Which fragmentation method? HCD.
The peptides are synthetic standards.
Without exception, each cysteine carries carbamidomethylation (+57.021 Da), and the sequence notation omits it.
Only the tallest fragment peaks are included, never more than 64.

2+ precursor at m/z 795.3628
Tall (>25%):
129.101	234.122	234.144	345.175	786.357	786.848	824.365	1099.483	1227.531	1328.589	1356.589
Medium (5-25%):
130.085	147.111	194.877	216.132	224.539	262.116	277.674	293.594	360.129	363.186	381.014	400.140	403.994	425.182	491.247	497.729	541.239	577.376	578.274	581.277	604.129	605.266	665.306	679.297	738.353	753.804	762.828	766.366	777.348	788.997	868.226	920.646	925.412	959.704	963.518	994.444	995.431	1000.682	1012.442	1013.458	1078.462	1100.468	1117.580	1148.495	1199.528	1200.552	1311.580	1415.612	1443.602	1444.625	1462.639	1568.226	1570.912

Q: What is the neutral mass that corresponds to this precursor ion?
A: In daltons, 1588.711, from (m/z − 1.00728) × 2.

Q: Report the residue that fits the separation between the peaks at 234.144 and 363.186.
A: Between the peaks lies a gap of 129.042, matching glutamate (E), for which the residue mass is 129.043.

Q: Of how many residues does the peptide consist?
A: Residues: 13.

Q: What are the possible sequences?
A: NFYRNETSSQESK
ID confidence: near certain, 99%

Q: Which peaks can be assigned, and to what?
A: 147.111 y1, 234.144 y2, 363.186 y3, 491.247 y4, 578.274 y5, 665.306 y6, 766.366 y7, 1328.589 y11, 738.353 y12++, 262.116 b2, 425.182 b3, 581.277 b4, 824.365 b6, 925.412 b7, 1012.442 b8, 1099.483 b9, 1227.531 b10, 1356.589 b11, 1443.602 b12, 129.101 y1-H2O, 130.085 y1-NH3, 216.132 y2-H2O, 345.175 y3-H2O, 1148.495 y10-NH3, 1311.580 y11-NH3, 994.444 b8-H2O, 995.431 b8-NH3, 497.729 b8-H2O++, 541.239 b9-H2O++, 605.266 b10-H2O++, 234.122 a2, 1415.612 a12, 786.357 prec-H2O++, 786.848 prec-NH3++

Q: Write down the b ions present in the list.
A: b2, b3, b4, b6, b7, b8, b9, b10, b11 and b12.

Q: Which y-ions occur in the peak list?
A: y1, y2, y3, y4, y5, y6, y7, y11 and y12.